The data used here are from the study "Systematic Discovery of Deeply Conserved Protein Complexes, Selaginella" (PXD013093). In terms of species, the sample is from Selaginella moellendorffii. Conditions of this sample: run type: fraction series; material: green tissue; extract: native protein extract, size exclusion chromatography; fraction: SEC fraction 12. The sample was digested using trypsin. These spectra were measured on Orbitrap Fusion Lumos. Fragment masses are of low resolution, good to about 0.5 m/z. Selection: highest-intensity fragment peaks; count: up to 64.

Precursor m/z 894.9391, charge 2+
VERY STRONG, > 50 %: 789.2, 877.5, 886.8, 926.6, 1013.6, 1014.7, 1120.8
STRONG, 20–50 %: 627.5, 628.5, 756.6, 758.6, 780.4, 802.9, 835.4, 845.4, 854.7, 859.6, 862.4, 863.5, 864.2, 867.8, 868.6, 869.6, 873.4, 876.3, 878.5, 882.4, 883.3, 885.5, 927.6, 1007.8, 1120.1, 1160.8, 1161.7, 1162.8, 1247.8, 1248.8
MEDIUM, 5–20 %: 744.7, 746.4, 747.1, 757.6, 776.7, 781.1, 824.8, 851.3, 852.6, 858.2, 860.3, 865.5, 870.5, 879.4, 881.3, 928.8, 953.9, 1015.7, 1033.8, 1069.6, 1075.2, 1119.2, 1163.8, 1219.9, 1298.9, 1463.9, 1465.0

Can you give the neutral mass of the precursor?
The value is 1787.864 Da, the product of (m/z − 1.00728) and 2.

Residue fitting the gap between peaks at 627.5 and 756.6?
Observed 129.1, residue mass 129.0, matched to glutamate (E).

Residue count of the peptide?
The peptide has 16 residues.

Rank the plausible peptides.
VIIDTSFSGLEYDSSR
Reliability: 99%
Other possibilities: n/a

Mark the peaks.
y9 1013.6, y14^2+ 789.2, y9 M+1 1014.7, y8 926.6, b11 1162.8, y5 627.5, y6 756.6, y8 M+1 927.6, y10 1160.8, y7 869.6, y11 1247.8, b7-H2O 758.6, y7-NH3 852.6, b10 1033.8, y7 M+1 870.5, y6 M+1 757.6, b11 M+1 1163.8, y13 1463.9, y13 M+1 1465.0, b7 776.7